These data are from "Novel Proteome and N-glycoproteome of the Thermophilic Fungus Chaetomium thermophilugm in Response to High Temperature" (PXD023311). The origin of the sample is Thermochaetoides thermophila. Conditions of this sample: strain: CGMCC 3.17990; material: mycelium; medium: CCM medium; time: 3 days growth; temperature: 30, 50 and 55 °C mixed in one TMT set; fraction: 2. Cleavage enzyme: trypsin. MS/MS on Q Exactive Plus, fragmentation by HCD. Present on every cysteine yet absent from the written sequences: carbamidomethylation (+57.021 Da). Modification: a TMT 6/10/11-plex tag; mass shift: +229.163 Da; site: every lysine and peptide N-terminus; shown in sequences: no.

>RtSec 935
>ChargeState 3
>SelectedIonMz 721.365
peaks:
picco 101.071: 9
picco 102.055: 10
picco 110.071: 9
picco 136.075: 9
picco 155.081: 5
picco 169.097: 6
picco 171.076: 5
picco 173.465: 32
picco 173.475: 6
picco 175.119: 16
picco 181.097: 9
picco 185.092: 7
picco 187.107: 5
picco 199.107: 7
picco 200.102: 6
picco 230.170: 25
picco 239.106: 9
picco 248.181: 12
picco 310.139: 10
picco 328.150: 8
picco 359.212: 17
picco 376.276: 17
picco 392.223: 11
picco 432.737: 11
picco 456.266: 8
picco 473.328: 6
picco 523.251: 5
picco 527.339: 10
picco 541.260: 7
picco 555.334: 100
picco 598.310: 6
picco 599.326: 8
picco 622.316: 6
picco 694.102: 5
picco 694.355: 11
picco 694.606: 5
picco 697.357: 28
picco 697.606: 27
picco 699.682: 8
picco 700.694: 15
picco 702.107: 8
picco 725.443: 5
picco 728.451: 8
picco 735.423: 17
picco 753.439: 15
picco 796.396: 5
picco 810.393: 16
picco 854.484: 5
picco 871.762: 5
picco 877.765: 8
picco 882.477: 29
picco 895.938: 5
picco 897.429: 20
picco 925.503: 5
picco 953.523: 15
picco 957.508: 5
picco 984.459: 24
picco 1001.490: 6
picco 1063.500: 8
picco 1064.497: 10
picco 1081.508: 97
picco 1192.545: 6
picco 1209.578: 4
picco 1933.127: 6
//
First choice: EPVPTEAQPSSSTSSTTAR, 0.99
Monoisotopic mass: 2161.0702 Da
Backbone bonds with an ion: 12 of 18
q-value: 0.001
Protein's organism: Chaetomium thermophilum
Precursor neutral mass: 2161.073 Da
Order not fixed by the main ion series: P4-T5, S12-T13, S14-A18
Fragment annotation: 175.119: y1 | 622.316: y6 | 810.393: y8 | 897.429: y9 | 984.459: y10 | 1081.508: y11 | 541.260: y11 2+ | 1209.578: y12 | 359.212: b1 | 456.266: b2 | 555.334: b3 | 753.439: b5 | 882.477: b6 | 953.523: b7 | 1063.500: y11-H2O | 1192.545: y12-NH3 | 735.423: b5-H2O | 527.339: a3 | 725.443: a5 | 854.484: a6 | 181.097: int. PT-H2O | 185.092: int. PS | 199.107: int. PT | 200.102: int. AQ | 310.139: int. PTE-H2O | 328.150: int. PTE | 101.071: immonium Q | 102.055: immonium E | 230.170: intact tag | 1064.497: y11-H2O M+1